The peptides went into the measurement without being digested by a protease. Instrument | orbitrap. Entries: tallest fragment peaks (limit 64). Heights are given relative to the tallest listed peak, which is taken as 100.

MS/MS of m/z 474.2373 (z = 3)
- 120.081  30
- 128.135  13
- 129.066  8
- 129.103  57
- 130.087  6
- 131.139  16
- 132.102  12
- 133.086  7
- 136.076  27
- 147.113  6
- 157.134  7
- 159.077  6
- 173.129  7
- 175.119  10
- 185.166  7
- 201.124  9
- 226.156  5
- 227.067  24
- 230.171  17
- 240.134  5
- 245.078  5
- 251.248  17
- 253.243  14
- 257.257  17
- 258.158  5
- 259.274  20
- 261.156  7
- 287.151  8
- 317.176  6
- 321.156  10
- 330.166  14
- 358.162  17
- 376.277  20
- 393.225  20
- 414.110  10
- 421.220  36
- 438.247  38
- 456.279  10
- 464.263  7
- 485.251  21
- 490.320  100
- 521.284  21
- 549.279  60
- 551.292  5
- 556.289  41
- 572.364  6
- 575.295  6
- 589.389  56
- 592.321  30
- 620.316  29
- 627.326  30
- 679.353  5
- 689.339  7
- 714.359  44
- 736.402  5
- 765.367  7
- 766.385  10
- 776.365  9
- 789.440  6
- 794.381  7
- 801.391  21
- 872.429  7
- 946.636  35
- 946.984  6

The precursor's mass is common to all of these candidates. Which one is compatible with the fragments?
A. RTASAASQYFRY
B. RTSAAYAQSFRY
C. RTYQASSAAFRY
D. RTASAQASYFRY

C, i.e. RTYQASSAAFRY.

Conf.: confident
Annotated peaks: y3 = 485.251, y4 = 556.289, y5 = 627.326, y6 = 714.359, y7 = 801.391, y8 = 872.429, b2 = 258.158, b3 = 421.220, b4 = 549.279, b5 = 620.316, b7 = 794.381, y2-17 = 321.156, b6-18 = 689.339, b7-18 = 776.365, a3 = 393.225, a4 = 521.284, a5 = 592.321, a7 = 766.385, imm F = 120.081, imm Y = 136.076